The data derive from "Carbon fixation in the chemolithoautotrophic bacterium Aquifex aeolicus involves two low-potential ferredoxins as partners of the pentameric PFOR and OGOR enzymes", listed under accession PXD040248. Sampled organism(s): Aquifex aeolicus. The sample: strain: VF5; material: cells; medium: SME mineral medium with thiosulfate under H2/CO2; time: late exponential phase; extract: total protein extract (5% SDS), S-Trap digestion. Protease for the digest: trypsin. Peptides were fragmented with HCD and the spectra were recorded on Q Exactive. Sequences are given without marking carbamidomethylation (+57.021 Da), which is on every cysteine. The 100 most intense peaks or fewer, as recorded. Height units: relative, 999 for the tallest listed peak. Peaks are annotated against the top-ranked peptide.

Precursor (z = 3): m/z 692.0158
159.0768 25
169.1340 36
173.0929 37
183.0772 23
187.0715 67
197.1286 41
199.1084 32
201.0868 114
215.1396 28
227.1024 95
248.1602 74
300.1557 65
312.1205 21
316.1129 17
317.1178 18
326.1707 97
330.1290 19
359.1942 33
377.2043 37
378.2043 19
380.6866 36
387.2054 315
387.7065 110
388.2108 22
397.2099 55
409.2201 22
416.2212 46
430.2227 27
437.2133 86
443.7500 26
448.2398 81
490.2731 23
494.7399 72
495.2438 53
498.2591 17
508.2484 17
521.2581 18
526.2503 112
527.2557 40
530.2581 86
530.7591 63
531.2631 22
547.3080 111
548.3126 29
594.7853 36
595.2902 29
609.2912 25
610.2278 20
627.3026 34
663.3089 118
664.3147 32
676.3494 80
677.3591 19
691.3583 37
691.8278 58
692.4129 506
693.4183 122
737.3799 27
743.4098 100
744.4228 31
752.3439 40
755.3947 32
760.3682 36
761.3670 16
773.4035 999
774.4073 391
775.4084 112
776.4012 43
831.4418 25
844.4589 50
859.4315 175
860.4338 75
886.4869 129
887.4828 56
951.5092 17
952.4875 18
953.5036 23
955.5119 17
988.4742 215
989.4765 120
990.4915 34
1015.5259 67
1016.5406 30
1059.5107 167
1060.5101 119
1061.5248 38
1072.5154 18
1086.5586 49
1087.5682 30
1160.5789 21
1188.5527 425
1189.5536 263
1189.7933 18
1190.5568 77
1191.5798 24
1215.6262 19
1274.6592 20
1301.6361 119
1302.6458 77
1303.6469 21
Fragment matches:
* 248.1602 = y2+
* 377.2043 = y3+
* 448.2398 = y4+
* 547.3080 = y5+
* 676.3494 = y6+
* 773.4035 = y7+
* 387.2054 = y7++
* 886.4869 = y8+
* 443.7500 = y8++
* 1015.5259 = y9+
* 1086.5586 = y10+
* 187.0715 = b2+
* 300.1557 = b3+
* 437.2133 = b4+
* 663.3089 = b6+
* 760.3682 = b7+
* 380.6866 = b7++
* 859.4315 = b8+
* 430.2227 = b8++
* 988.4742 = b9+
* 494.7399 = b9++
* 1059.5107 = b10+
* 530.2581 = b10++
* 1188.5527 = b11+
* 594.7853 = b11++
* 1301.6361 = b12+
* 359.1942 = y3-H2O+
* 755.3947 = y7-H2O+
* 521.2581 = b10-H2O++
* 159.0768 = a2+
* 409.2201 = a4+
* 169.1340 = int PV-CO
* 173.0929 = int EA-CO
* 183.0772 = int EA-H2O
* 197.1286 = int PV
* 199.1084 = int PE-CO
* 201.0868 = int EA
* 227.1024 = int PE
* 312.1205 = int EAE-H2O
* 326.1707 = int EPV
* 330.1290 = int EAE
* 397.2099 = int PVEA
* 526.2503 = int PVEAE
* 627.3026 = int PEVAET
* 378.2043 = y3+ 13C
* 387.7065 = y7++ 13C
* 388.2108 = y7++ 13C2
* 495.2438 = b9++ 13C
* 527.2557 = int PVEAE 13C
* 530.7591 = b10++ 13C
* 531.2631 = b10++ 13C2
* 548.3126 = y5+ 13C
* 595.2902 = b11++ 13C
* 664.3147 = b6+ 13C
* 677.3591 = y6+ 13C
* 761.3670 = b7+ 13C
* 774.4073 = y7+ 13C
* 775.4084 = y7+ 13C2
* 860.4338 = b8+ 13C
* 887.4828 = y8+ 13C
* 989.4765 = b9+ 13C
* 1060.5101 = b10+ 13C
* 1087.5682 = y10+ 13C
* 1189.5536 = b11+ 13C
* 1190.5568 = b11+ 13C2
* 1302.6458 = b12+ 13C
* 1303.6469 = b12+ 13C2
Top candidate: GELHPEPVEAELPEVAETK
Certainty: 0.99
PTMs: none | Chemical formula: C91H144N22O33 | Calculated monoisotopic mass: 2073.0266 Da | Mass error: -0.5 ppm | Cleavages seen: 15 of 18 | Taxon: Aquifex aeolicus | Order not fixed by the main ion series: G1-E2, P5-E6, T18-K19